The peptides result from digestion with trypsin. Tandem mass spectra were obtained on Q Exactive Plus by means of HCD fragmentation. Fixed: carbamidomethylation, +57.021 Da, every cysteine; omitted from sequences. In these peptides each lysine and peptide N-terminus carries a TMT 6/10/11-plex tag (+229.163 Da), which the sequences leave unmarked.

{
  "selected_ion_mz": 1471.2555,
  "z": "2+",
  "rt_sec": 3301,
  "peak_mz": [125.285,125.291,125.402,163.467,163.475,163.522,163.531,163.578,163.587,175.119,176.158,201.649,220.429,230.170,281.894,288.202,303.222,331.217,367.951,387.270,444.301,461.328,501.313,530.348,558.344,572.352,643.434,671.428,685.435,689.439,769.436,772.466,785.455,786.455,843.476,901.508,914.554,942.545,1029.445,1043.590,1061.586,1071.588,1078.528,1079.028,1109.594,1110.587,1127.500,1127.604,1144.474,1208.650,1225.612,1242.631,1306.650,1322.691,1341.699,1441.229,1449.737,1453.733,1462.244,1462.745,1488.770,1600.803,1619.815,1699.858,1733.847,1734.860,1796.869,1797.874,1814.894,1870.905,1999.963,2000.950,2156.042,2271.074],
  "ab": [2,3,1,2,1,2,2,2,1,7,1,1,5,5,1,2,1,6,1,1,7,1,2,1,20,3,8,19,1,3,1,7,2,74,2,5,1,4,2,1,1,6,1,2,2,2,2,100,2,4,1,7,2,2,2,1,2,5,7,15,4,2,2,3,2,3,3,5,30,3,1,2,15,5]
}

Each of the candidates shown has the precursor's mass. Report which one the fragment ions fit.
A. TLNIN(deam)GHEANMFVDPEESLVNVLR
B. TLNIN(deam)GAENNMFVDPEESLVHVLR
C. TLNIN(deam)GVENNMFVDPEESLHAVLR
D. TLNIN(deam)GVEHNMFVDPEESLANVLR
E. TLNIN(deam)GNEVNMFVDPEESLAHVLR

Best fit: D
Matches (b and y ions) = 14 for A, 12 for B, 16 for C, 33 for D and 12 for E.

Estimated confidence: confident
Matched peaks:
175.119  y1
230.170  intact tag
288.202  y2
303.222  a1
331.217  b1
387.270  y3
444.301  b2
501.313  y4
530.348  a3
558.344  b3
572.352  y5
643.434  a4
671.428  b4
685.435  y6
769.436  b5-NH3
772.466  y7
786.455  b5
843.476  b6
901.508  y8
914.554  a7
942.545  b7
1043.590  a8
1071.588  b8
1078.528  y19(2+)
1079.028  y19(2+)+i
1109.594  y10-H2O
1110.587  y10-NH3
1127.604  y10
1208.650  b9
1225.612  y11-NH3
1242.631  y11
1322.691  b10
1341.699  y12
1453.733  b11
1462.244  p-H2O(2+)
1462.745  p-NH3(2+)
1488.770  y13
1600.803  b12
1619.815  y14
1699.858  b13
1733.847  y15
1734.860  y15+i
1796.869  b14-H2O
1797.874  b14-NH3
1814.894  b14
1870.905  y16
1999.963  y17
2000.950  y17+i
2156.042  y19
2271.074  y20